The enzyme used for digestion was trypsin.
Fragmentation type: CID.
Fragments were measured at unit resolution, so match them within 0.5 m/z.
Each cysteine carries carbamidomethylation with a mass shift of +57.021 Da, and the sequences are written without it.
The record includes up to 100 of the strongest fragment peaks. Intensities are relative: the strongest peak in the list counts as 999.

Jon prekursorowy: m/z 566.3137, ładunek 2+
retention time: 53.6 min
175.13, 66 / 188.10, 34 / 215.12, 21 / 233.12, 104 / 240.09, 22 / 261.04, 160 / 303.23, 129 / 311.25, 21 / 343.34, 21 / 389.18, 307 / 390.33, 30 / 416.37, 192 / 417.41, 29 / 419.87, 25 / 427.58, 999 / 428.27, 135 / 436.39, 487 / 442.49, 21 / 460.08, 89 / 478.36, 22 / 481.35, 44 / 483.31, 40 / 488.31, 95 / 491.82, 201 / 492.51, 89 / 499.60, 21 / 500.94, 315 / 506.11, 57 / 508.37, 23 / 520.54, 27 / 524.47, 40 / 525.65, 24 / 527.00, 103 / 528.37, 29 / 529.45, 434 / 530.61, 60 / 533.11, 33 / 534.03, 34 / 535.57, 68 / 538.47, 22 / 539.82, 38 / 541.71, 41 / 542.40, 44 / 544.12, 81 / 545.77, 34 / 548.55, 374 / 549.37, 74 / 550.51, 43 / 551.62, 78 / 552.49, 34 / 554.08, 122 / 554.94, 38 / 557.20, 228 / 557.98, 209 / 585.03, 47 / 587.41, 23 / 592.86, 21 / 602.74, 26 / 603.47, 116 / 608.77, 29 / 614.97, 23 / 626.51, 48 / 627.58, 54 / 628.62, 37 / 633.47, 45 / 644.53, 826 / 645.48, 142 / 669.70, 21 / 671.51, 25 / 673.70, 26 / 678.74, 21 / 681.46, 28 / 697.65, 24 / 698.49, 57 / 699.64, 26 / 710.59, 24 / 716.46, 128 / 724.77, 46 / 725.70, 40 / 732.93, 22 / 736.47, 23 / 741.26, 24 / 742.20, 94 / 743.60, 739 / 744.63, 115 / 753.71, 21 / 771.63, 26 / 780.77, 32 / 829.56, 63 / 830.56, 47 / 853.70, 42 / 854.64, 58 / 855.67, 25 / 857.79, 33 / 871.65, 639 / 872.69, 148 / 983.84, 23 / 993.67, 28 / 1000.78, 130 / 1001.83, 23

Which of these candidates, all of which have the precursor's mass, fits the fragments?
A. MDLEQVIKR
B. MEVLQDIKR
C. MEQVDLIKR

Answer: C
Looking at matched b and y ions, we get 7 for A, 10 for B and 16 for C.

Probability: 0.99
Fragment assignments: 644.53 y5+, 743.60 y6+, 871.65 y7+, 436.39 y7++, 529.45 y4+, 500.94 y8++, 389.18 b3+, 416.37 y3+, 872.69 y7+ isotope, 645.48 y5+ isotope, 1000.78 y8+, 303.23 y2+, 716.46 b6+, 603.47 b5+, 744.63 y6+ isotope, 233.12 a2+, 488.31 b4+, 175.13 y1+, 829.56 b7+, 530.61 y4+ isotope, 854.64 y7-NH3+, 698.49 b6-H2O+, 626.51 y5-H2O+, 853.70 y7-H2O+, 390.33 b3+ isotope, 417.41 y3+ isotope, 699.64 b6-H2O+ isotope, 855.67 y7-NH3+ isotope, 1001.83 y8+ isotope